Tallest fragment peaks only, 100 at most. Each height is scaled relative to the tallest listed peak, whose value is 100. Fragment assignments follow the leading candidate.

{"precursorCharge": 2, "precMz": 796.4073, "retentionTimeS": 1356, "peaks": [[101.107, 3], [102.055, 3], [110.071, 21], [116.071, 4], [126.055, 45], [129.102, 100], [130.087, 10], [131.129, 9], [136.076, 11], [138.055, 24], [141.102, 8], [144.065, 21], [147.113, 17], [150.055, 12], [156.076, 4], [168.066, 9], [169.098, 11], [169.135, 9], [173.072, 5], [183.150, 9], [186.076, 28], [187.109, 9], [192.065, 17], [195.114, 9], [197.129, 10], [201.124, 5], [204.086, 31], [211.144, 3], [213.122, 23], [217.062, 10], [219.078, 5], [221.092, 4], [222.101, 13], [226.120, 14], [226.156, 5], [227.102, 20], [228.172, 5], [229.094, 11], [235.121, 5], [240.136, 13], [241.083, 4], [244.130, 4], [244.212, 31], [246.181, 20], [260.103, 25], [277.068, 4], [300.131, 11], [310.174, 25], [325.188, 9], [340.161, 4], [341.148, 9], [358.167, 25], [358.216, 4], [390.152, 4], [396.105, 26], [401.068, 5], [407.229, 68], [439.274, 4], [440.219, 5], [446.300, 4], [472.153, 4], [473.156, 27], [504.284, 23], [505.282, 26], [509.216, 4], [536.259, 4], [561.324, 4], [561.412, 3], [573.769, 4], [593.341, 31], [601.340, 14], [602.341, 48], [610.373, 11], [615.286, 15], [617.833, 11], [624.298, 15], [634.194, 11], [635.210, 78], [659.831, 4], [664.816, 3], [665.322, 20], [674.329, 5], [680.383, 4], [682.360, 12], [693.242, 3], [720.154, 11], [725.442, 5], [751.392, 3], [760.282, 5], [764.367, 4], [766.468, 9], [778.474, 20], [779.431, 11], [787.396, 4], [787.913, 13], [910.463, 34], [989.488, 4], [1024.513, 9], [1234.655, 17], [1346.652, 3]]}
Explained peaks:
147.113 → y1
246.181 → y2
446.300 → y4
561.324 → y5
910.463 → y8
1024.513 → y9
1234.655 → y11
617.833 → y11++
358.167 → b3
682.360 → b6
573.769 → b10++
624.298 → b11++
1346.652 → b12
129.102 → y1-H2O
130.087 → y1-NH3
228.172 → y2-H2O
226.120 → b2-NH3
340.161 → b3-H2O
341.148 → b3-NH3
665.322 → b6-NH3
615.286 → b11-H2O++
664.816 → b12-H2O++
101.107 → a1
787.396 → parent-H2O++
787.913 → parent-NH3++
110.071 → imm. H
Assignment: KNDPLNPHDDTVVK
Probability: 98%
PTMs: none
Mass error: -0.1 ppm
Matched intensity: 28%
Bonds covered: 8 of 13
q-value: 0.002
Source protein: DNA-directed RNA polymerase II subunit RPB1-like (LOC103520562, A0A1S3DKT0)
Position in protein: 34-47
Neutral mass: 1590.800 Da
Order not shown by the fragments: K1-D3, P4-L5, P7-D9

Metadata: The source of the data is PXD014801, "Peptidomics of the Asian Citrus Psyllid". The biological source of the sample is Diaphorina citri. The study develops methods to extract endogenous peptides from the Asian citrus psyllid, the insect vector of the bacteria causing Huanglongbing, and describes its native peptidome with a focus on candidate neuropeptides. Phenol, chloroform/methanol and TCA/acetone extraction methods were compared. Digestion: none; peptides measured without protease treatment. MS instrument: Orbitrap Fusion Lumos.